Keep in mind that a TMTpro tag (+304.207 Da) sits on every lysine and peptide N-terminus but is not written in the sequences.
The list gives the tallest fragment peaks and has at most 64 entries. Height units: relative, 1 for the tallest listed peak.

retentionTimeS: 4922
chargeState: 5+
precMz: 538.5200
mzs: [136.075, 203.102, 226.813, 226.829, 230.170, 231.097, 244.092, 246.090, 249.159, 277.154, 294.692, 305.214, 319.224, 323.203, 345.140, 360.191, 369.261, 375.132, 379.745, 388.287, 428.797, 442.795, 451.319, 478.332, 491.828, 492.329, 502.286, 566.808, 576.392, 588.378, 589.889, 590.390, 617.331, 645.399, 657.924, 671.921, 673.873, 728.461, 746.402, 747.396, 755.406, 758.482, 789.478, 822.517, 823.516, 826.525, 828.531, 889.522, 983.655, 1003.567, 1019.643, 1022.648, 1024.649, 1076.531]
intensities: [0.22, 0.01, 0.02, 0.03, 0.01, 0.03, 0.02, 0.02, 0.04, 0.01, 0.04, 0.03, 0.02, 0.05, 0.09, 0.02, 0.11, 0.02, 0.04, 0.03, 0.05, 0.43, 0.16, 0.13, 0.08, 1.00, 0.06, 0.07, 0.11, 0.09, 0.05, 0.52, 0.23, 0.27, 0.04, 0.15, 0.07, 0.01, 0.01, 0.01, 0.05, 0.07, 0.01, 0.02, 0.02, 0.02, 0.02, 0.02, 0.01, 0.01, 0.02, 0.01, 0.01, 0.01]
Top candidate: KFVPVYITENMIGHK (high)
Mods: only the fixed ones
Chemical formula: C107[13C]21H205N23[15N]6O30S
Theoretical neutral mass: 2687.5655 Da
Intensity explained: 84%
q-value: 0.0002
Taxon: Bdellovibrio bacteriovorus
Observed mass: 2687.564 Da
Peaks accounted for:
136.075  imm Y
203.102  internal TE-CO
231.097  internal TE
244.092  internal EN
246.090  internal NM
249.159  internal YI-CO
277.154  internal YI
294.692  y2^2
305.214  cleaved tag
323.203  y3^2
345.140  internal TEN
360.191  internal PVY
369.261  b1^2
375.132  internal ENM
379.745  y4^2
442.795  b2^2
451.319  y1
492.329  b3^2
502.286  y6^2
566.808  y7^2
588.378  y2
590.390  b5^2
617.331  y8^2
645.399  y3
671.921  b6^2
673.873  y9^2
728.461  b7^2
746.402  y10-H2O^2
755.406  y10^2
758.482  y4
889.522  y5
983.655  b3
1003.567  y6

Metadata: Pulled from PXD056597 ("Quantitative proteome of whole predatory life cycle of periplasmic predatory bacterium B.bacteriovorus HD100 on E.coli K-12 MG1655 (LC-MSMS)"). Sample from Bdellovibrio bacteriovorus HD100. The sample: strain: HD100 and K-12 MG1655; material: cell pellet; genotype: wild type; medium: Ca/HEPES buffer. The proteins were cleaved with trypsin. Instrument | Orbitrap Fusion Lumos.